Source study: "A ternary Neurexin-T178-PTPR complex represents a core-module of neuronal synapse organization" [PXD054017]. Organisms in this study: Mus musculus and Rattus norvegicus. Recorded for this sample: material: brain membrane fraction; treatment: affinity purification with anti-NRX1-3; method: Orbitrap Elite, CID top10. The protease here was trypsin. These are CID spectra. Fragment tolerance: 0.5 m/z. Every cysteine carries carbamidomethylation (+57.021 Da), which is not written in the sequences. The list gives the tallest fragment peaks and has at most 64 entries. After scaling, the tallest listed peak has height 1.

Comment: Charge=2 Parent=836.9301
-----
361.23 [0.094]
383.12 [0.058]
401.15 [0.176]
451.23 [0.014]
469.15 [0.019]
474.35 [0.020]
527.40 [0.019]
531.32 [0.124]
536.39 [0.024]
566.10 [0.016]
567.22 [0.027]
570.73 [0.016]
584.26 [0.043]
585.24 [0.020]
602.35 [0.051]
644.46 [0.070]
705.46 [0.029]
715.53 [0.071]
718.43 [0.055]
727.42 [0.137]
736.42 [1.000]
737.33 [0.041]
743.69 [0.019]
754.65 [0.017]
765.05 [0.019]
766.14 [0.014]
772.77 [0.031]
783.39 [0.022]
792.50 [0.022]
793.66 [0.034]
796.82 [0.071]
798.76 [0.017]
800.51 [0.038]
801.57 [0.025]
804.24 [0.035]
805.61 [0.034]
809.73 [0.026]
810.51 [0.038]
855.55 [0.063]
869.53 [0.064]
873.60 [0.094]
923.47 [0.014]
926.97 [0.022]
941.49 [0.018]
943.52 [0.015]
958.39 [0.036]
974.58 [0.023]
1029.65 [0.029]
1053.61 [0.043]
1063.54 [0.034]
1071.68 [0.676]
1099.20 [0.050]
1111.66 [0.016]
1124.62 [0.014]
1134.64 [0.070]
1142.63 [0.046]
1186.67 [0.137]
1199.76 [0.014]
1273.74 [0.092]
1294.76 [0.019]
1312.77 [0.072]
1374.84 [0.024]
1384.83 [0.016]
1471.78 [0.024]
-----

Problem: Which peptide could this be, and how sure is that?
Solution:
- SNPTSDPTGTALGISVR: 99%

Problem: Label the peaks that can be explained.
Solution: 361.23 [y(3)] | 383.12 [b(4)-17] | 474.35 [y(4)] | 531.32 [y(5)] | 536.39 [y(11)(2+)] | 584.26 [b(6)-18] | 602.35 [b(6)] | 644.46 [y(6)] | 715.53 [y(7)] | 727.42 [y(15)-18(2+)] | 736.42 [y(15)(2+)] | 783.39 [b(8)-17] | 793.66 [y(16)(2+)] | 800.51 [b(8)] | 801.57 [b(8) M+1] | 855.55 [y(9)-18] | 873.60 [y(9)] | 941.49 [b(10)-17] | 958.39 [b(10)] | 974.58 [y(10)] | 1029.65 [b(11)] | 1053.61 [y(11)-18] | 1071.68 [y(11)] | 1124.62 [b(12)-18] | 1142.63 [b(12)] | 1186.67 [y(12)] | 1273.74 [y(13)] | 1312.77 [b(14)] | 1374.84 [y(14)] | 1471.78 [y(15)]

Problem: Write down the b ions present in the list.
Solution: b6, b8, b10, b11, b12 and b14.

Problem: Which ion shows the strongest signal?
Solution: The ion y(15)(2+) accounts for m/z 736.42: the last 15 residues (PTSDPTGTALGISVR), charge 2+.

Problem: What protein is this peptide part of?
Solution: Cerebellin-1 (Cbln1, Q9R171, Mus musculus), residues 40 to 56; number of other genes with the same peptide: 1.

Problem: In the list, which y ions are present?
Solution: y3, y4, y5, y6, y7, y9, y10, y11, y12, y13, y14, y15 and y16.